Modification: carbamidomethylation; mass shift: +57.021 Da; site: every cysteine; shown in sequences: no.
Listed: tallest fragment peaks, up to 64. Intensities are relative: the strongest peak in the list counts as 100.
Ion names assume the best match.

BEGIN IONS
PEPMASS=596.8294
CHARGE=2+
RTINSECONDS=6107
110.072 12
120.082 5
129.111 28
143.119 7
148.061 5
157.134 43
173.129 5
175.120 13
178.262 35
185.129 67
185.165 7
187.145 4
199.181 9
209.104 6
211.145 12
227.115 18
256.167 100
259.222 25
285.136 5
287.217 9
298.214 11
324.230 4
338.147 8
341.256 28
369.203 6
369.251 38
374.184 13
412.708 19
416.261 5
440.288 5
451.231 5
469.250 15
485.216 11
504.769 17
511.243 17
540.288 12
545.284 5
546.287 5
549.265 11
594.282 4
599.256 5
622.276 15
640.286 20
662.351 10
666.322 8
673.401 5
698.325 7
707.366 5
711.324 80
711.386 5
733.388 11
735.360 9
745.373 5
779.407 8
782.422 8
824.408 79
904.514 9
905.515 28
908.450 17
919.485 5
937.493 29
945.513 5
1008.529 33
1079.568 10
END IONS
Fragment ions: {"y2": 227.12, "y3": 374.18, "y4": 511.24, "y5": 640.29, "y6": 711.32, "y7": 824.41, "y7^2": 412.71, "y8": 937.49, "y8^2": 469.25, "y9": 1008.53, "y9^2": 504.77, "y10": 1079.57, "y10^2": 540.29, "b2": 185.13, "b3": 256.17, "b4": 369.25, "y2-18": 209.10, "y5-18": 622.28, "y8-18": 919.49, "a2": 157.13, "a4": 341.26, "internal HF": 285.14, "internal ALI": 298.21, "internal AEH": 338.15, "internal IAEH": 451.23, "internal AEHF": 485.22, "Imm-H": 110.07, "Imm-F": 120.08}
Interpretation: LAALIAEHFHA
Reliability: 99%
Next best: none found
Modifications: none | Chemical formula: C56H85N15O14 | Calculated mass: 1191.6400 Da | Intensity explained: 67% | Source protein: Coenzyme A biosynthesis bifunctional protein CoaBC (dfp, Q2KDC2) | Position in protein: 392-402

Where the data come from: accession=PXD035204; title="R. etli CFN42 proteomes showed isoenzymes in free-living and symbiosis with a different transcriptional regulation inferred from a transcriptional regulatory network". Organism of origin: Rhizobium etli CFN 42. The proteins were cleaved with trypsin. The instrument in this experiment was LTQ; ions were fragmented by HCD.